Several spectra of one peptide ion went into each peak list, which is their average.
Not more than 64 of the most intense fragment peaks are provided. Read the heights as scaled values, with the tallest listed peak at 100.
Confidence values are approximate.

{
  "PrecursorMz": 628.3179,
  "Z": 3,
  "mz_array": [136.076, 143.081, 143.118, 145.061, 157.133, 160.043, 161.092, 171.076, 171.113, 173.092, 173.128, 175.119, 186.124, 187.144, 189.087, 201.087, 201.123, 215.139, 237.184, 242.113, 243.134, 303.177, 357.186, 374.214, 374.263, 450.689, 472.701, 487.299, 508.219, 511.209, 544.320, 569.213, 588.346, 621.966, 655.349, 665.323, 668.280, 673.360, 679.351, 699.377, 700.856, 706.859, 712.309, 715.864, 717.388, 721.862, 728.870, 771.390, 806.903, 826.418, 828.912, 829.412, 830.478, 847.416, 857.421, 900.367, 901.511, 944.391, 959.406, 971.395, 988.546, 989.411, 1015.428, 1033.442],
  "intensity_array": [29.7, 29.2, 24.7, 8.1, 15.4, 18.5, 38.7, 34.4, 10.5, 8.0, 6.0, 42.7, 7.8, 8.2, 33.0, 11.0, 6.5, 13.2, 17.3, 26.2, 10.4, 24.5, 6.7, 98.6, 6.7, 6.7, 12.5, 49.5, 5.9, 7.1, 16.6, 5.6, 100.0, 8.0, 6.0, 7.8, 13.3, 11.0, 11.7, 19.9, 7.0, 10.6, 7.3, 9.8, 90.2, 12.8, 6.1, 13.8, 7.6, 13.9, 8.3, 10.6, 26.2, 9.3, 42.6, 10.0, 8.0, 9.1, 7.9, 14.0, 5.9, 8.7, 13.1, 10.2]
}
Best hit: STAE[+43.9898]SIVYSALETLAQR, probability 0.99
Mods: carboxylation on E4
Monoisotopic mass: 1881.9320 Da
Intensity explained: 58%
Bond coverage: 10 of 16
Protein match: Small ribosomal subunit protein uS7 (rpsG, P02359)
Position in protein: 37-53
Residues whose order the peaks leave open: S1-T2, A3-Y8
Fragment annotation:
ion	m/z
y1	175.119
y2	303.177
y3	374.214
y4	487.299
y5	588.346
y6	717.388
y7	830.478
y8	901.511
y9	988.546
b2	189.087
y3-17	357.186
y6-18	699.377
b2-18	171.076
b3-18	242.113
a2	161.092
int(TA)	173.092
int(SI-28)	173.128
int(TL-28)	187.144
int(SI)	201.123
int(TL)	215.139
int(LE)	243.134
Y immonium	136.076

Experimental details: This one is from Escherichia coli. Precursor fragmentation: HCD.